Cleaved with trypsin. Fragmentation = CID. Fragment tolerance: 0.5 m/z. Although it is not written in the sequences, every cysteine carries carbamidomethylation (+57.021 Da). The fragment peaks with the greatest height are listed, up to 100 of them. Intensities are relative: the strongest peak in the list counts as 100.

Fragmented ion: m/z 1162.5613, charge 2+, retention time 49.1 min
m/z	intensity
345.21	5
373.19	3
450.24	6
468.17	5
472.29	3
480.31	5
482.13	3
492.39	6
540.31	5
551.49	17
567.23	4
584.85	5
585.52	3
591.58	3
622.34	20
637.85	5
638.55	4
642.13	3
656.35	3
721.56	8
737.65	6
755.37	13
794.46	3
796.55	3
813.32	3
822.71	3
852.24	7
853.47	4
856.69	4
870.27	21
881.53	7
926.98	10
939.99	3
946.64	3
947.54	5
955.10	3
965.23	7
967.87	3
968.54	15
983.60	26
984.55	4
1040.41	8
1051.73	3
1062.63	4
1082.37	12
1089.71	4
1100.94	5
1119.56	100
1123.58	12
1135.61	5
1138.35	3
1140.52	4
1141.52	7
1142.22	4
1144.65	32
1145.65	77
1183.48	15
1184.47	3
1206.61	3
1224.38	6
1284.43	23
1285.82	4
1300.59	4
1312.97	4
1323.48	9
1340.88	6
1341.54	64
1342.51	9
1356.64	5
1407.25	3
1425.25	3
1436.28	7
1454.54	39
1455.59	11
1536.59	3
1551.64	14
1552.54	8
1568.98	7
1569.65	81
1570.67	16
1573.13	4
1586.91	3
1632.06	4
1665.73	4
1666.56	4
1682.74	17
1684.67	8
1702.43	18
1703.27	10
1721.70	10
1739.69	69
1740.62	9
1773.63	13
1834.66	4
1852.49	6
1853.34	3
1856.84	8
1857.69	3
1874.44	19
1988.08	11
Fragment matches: 345.21 [a(4)], 373.19 [b(4)], 450.24 [y(4)], 472.29 [b(5)], 551.49 [y(5)], 567.23 [b(6)-H2O], 622.34 [y(6)], 755.37 [b(8)], 870.27 [b(9)], 881.53 [y(8)], 926.98 [y(18)²⁺], 968.54 [y(9)], 983.60 [b(10)], 984.55 [b(10) M+1], 1040.41 [b(11)], 1062.63 [y(21)²⁺], 1082.37 [y(10)], 1123.58 [b(12)-H2O], 1141.52 [b(12)], 1183.48 [y(11)], 1184.47 [y(11) M+1], 1284.43 [y(12)], 1323.48 [y(13)-H2O], 1341.54 [y(13)], 1342.51 [y(13) M+1], 1356.64 [b(14)], 1454.54 [y(14)], 1455.59 [y(14) M+1], 1551.64 [y(15)-H2O], 1569.65 [y(15)], 1570.67 [y(15) M+1], 1665.73 [y(16)-NH3], 1666.56 [y(16)-NH3 M+1], 1682.74 [y(16)], 1684.67 [b(17)-H2O], 1721.70 [y(17)-H2O], 1739.69 [y(17)], 1740.62 [y(17) M+1], 1773.63 [b(18)], 1856.84 [b(19)-H2O], 1988.08 [b(20)-H2O]
Candidates:
1. VTGDVIGIDLGTTNSCVATMDGK | 99%
Elemental formula: C95H162N26O37S2
Error: +1.9 ppm
Explained intensity: 57%
Precursor neutral mass: 2323.108 Da